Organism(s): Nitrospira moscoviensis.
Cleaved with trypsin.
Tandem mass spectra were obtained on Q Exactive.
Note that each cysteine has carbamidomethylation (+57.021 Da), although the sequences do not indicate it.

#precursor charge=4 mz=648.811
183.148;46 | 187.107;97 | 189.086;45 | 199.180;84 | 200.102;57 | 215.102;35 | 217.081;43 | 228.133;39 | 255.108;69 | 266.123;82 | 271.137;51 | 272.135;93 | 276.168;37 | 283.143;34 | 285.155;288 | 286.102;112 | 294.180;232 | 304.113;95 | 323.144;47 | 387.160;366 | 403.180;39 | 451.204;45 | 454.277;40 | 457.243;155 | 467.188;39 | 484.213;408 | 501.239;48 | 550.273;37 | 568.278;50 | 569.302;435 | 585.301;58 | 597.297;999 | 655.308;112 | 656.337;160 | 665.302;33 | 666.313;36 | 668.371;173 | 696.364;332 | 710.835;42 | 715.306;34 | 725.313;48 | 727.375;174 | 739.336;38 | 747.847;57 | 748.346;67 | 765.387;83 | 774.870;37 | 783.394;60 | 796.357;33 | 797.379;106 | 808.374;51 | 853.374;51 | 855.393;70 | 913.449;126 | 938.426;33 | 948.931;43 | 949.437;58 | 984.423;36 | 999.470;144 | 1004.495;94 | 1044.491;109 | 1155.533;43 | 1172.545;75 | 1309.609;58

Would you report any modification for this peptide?
None.

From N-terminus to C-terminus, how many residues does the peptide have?
Number of residues: 22.

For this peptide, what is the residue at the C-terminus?
The residue is lysine (K).

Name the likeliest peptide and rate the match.
1) DRDPIVSTDVGQHQMWAAQYFK [0.99]

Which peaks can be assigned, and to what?
mz,ion
187.107,internal VS
189.086,internal ST
200.102,internal AQ
215.102,internal DV
217.081,internal TD
255.108,b2-NH3
266.123,internal QH
271.137,internal AAQ
272.135,b2
276.168,y2-H2O
285.155,internal VGQ
286.102,internal STD-H2O
294.180,y2
304.113,internal STD
323.144,internal GQH
387.160,b3
403.180,internal VSTD
451.204,internal GQHQ
457.243,y3
467.188,b4-NH3
484.213,b4
568.278,y4-NH3
569.302,a5
585.301,y4
597.297,b5
655.308,y10^2
656.337,y5
668.371,a6
696.364,b6
710.835,b13^2
727.375,y6
739.336,y12-NH3^2
747.847,y12^2
748.346,y12^2 isotope
765.387,b7-H2O
774.870,b14^2
783.394,b7
797.379,y13^2
913.449,y7
948.931,y16^2
949.437,y16^2 isotope
999.470,b9
1044.491,y8
1155.533,y9-NH3
1172.545,y9
1309.609,y10